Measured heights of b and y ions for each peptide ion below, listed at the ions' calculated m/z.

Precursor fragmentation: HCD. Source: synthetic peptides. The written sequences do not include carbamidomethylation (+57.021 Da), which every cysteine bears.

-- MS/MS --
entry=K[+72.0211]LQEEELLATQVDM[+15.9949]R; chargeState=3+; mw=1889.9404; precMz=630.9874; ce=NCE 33
       m/z  INTENSITY      label
--------------------------------
   175.119        473         y1
   286.158         55       b4++
   314.207        233         b2
   322.154        689         y2
   383.182        113       y6++
   415.201         84       b6++
   418.700         61       y7++
   437.181        355         y3
   442.266        233         b3
   536.250        572         y4
   571.309        185         b4
   664.308        466         y5
   700.351        325         b5
   765.356        686         y6
   829.394        999         b6
   836.393        639         y7
   942.478        849         b7
   949.477        192         y8
  1055.562         67         b8

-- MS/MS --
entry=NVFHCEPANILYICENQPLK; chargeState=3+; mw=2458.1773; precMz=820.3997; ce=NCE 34
       m/z  INTENSITY      label
--------------------------------
   147.113        203         y1
   214.119         98         b2
   260.197         49         y2
   357.250        604         y3
   442.690         69       b7++
   444.716         36       y7++
   478.208         73       b8++
   485.308         51         y4
   498.246         92         b4
   535.230        381       b9++
   591.772        295      b10++
   599.351        165         y5
   648.314         29      b11++
   658.277        115         b5
   728.394        180         y6
   787.319        590         b6
   788.414         28      y13++
   888.424        670         y7
   955.409        295         b8
  1001.508        476         y8
  1069.452        999         b9
  1164.572        625         y9
  1182.536        375        b10
  1277.656        247        y10
  1295.620        164        b11
  1458.683         32        b12

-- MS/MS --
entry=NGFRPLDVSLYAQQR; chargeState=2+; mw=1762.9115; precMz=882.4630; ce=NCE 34
       m/z  INTENSITY      label
--------------------------------
   172.072         99         b2
   175.119        694         y1
   319.140        105         b3
   431.236         77         y3
   475.241        417         b4
   502.273        113         y4
   645.346         90      y11++
   665.337         95         y5
   723.397        141      y12++
   800.405        643         b7
   865.453        198         y7
   964.521        921         y8
  1079.548        272         y9
  1099.589        149        b10
  1262.653        126        b11
  1289.685        999        y11
  1333.690        185        b12
  1461.749        142        b13

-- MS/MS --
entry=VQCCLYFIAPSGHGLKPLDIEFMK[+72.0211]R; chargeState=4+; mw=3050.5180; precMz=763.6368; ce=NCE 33
       m/z  INTENSITY      label
--------------------------------
   175.119        350         y1
   228.134        569         b2
   327.176         49       y4++
   375.199         53      y8+++
   506.276         78         y3
   548.196        347         b4
   633.005        255     y16+++
   653.344        284         y4
   656.684        146     y17+++
   782.387        209         y5
   828.451         97      y13++
   856.961         85      y14++
   895.471        316         y6
   900.477        169      y15++
   949.004        999      y16++
   984.522        646      y17++
  1010.498        141         y7
  1041.064        387      y18++
  1114.598        317      y19++
  1123.582         71         y8
  1196.130        311      y20++
  1220.634        619         y9
  1348.729         97        y10
  1518.835         76        y12

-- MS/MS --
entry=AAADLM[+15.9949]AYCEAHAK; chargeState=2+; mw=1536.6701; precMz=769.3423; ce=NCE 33
       m/z  INTENSITY      label
--------------------------------
   143.081        999         b2
   147.113        155         y1
   214.119        288         b3
   218.150        293         y2
   329.146        889         b4
   355.209        719         y3
   426.246        382         y4
   442.230        259         b5
   555.289        265         y5
   589.265        152         b6
   660.302         52         b7

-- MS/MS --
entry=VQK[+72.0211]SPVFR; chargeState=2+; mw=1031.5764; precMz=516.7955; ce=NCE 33
       m/z  INTENSITY      label
--------------------------------
   175.119        176         y1
   228.134        163         b2
   258.145         25       b4++
   259.658         23       y4++
   303.174        178       y5++
   322.187         69         y2
   403.232         30       y6++
   421.256         15         y3
   428.250         88         b3
   467.261         35       y7++
   515.282         14         b4
   518.309        370         y4
   605.341        576         y5
   805.457        999         y6
   933.515         77         y7